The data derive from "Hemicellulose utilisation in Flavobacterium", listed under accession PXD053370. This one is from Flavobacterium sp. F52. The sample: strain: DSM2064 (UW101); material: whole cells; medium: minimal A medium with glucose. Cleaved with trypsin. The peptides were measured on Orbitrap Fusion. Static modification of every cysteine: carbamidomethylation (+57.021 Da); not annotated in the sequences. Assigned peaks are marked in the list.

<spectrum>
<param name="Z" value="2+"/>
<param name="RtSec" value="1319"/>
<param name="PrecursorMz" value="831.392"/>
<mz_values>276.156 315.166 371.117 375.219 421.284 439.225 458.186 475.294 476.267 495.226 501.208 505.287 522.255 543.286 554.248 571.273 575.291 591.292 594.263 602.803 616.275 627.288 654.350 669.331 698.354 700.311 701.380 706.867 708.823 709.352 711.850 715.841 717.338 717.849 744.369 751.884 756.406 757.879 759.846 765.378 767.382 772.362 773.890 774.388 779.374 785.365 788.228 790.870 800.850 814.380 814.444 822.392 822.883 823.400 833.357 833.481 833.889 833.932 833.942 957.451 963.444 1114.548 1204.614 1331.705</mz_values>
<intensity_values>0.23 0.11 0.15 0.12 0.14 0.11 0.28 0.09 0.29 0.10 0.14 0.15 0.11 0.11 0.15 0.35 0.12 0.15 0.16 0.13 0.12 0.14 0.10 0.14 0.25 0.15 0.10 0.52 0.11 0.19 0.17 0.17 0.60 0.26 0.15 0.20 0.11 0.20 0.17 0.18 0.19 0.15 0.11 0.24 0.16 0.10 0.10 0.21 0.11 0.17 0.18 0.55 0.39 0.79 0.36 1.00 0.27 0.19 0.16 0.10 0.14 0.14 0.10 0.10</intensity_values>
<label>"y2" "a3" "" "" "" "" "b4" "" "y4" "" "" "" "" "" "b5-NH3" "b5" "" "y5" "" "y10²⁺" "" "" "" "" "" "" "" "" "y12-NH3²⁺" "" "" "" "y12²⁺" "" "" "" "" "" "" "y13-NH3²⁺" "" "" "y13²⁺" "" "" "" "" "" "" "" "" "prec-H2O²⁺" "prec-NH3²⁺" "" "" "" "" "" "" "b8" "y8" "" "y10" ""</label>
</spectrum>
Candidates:
1) DLNDLKEENDLSEK (prob. 99%)
PTMs: none; Share of listed intensity explained: 30%; Bond coverage: 9 of 13; Observed mass: 1660.769 Da